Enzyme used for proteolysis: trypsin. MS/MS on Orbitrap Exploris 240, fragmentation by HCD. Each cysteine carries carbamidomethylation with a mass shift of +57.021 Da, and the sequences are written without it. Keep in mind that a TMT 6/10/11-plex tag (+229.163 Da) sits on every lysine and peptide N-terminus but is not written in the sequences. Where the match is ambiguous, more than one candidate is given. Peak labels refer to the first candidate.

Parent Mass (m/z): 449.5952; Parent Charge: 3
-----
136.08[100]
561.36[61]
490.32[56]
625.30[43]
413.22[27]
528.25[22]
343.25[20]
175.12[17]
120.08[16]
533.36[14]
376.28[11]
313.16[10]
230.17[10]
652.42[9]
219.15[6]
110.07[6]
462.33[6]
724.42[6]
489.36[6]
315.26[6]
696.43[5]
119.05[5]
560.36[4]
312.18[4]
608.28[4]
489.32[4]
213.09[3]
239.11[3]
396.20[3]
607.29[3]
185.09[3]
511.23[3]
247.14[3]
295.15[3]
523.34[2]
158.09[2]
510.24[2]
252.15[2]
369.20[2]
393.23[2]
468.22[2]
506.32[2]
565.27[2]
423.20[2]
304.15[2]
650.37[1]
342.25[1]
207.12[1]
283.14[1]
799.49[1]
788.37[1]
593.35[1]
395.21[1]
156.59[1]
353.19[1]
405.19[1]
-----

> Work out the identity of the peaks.
376.28 = y1 +K; 523.34 = y2 +F; 393.23 = b1 +Y; 506.32 = b2 +I; 593.35 = b3 +S; 650.37 = b4 +G; 120.08 = Imm-F; 136.08 = Imm-Y; 230.17 = cleaved tag

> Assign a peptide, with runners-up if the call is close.
YISGSSFK (0.99)
Further peaks fit a co-eluting peptide: LFAYPDTHR, charge 3, m/z 450.25; its peaks: 175.12 = y1; 312.18 = y2; 413.22 = y3; 490.32 = b2; 528.25 = y4; 561.36 = b3; 625.30 = y5; 724.42 = b4; 788.37 = y6